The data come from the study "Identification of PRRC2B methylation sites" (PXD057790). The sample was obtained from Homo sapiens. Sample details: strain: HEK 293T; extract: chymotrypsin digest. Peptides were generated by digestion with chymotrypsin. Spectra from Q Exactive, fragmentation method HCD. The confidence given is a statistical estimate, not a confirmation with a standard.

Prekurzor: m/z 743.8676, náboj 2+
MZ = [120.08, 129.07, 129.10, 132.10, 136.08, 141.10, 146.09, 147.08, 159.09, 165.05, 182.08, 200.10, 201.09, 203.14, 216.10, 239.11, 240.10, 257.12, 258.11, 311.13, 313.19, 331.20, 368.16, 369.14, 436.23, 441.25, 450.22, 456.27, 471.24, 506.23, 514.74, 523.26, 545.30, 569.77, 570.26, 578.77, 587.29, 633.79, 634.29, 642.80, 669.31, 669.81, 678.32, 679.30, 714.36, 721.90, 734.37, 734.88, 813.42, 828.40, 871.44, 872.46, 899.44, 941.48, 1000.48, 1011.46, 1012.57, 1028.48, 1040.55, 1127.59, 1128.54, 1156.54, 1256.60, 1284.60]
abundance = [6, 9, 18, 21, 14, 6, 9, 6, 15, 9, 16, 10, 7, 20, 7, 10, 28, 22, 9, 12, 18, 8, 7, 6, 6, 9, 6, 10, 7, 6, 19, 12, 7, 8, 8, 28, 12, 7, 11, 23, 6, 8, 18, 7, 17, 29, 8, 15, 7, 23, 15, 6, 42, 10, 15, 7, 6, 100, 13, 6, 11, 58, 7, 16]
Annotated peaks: 132.10 is y1, 203.14 is y2, 331.20 is y3, 456.27 is b3, 714.36 is b5, 828.40 is b6, 899.44 is b7, 450.22 is b7^2, 1028.48 is b8, 514.74 is b8^2, 1156.54 is b9, 578.77 is b9^2, 1284.60 is b10, 642.80 is b10^2, 678.32 is b11^2, 313.19 is y3-H2O, 441.25 is y4-H2O, 1011.46 is b8-NH3, 506.23 is b8-NH3^2, 569.77 is b9-H2O^2, 570.26 is b9-NH3^2, 633.79 is b10-H2O^2, 634.29 is b10-NH3^2, 669.31 is b11-H2O^2, 669.81 is b11-NH3^2, 871.44 is a7, 1000.48 is a8, 1128.54 is a9, 1256.60 is a10, 200.10 is int(QA), 201.09 is int(AE), 240.10 is int(EQ-H2O), 257.12 is int(QQ), 258.11 is int(EQ), 159.09 is immonium W
Plausible peptides:
  LWREENAEQQAL (0.99)
PTMs: none; Chemical formula: C64H99N19O22; Monoisotopic mass: 1485.7212 Da; Precursor error: -0.4 ppm; Share of listed intensity explained: 69%; Cleavages seen: 8 of 11; Species: Homo sapiens; Neutral mass: 1485.721 Da